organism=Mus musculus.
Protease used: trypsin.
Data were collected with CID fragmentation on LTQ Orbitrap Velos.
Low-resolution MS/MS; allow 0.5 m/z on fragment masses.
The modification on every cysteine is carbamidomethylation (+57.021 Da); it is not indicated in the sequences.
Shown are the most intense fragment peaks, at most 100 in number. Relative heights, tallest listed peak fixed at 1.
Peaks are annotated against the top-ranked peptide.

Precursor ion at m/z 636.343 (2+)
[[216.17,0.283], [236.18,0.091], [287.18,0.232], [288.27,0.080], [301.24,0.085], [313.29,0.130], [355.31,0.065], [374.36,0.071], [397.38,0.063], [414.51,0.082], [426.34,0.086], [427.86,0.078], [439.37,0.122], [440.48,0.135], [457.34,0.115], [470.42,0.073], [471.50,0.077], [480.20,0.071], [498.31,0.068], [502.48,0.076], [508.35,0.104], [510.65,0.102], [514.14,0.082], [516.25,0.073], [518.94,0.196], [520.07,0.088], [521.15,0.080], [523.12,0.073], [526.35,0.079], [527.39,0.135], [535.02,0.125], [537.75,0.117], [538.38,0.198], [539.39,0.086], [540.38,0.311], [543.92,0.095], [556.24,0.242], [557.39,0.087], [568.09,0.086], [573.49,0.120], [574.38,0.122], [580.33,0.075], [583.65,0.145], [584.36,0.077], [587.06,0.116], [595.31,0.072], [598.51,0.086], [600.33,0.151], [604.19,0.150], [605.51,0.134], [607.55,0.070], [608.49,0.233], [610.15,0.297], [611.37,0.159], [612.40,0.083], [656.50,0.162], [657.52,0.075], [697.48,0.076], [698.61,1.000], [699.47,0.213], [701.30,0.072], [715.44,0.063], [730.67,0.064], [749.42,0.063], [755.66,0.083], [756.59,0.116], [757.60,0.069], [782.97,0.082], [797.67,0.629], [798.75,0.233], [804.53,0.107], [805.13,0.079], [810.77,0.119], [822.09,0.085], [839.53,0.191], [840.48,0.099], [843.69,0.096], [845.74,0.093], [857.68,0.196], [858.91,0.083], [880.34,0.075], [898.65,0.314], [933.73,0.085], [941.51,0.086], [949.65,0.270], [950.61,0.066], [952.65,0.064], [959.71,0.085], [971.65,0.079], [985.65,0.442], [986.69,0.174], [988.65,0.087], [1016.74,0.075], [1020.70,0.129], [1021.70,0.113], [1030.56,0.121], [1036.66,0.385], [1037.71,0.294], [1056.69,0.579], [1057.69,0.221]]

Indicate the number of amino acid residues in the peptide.
A total of 13 residues.

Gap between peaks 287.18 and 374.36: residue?
Delta = 87.18; match: serine (S) (residue mass 87.03).

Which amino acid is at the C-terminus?
Lysine, symbol K.

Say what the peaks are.
b2 (216.17); b3 (287.18); y3 (313.29); b4 (374.36); y4 (426.34); b5-H2O (457.34); y5 (540.38); b6 (574.38); y7 (698.61); y7 isotope (699.47); b8-NH3 (715.44); y8 (797.67); y8 isotope (798.75); y9 (898.65); y10 (985.65); y10 isotope (986.69); b11 (1030.56); y11 (1056.69); y11 isotope (1057.69)

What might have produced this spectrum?
SQASTVSANIASK(+8)
Estimated probability: 0.99

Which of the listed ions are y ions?
y3, y4, y5, y7, y8, y9, y10 and y11.

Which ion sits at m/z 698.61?
The signal at m/z 698.61 is annotated y7: the last 7 residues (SANIASK), charge 1+.

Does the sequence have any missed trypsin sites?
None.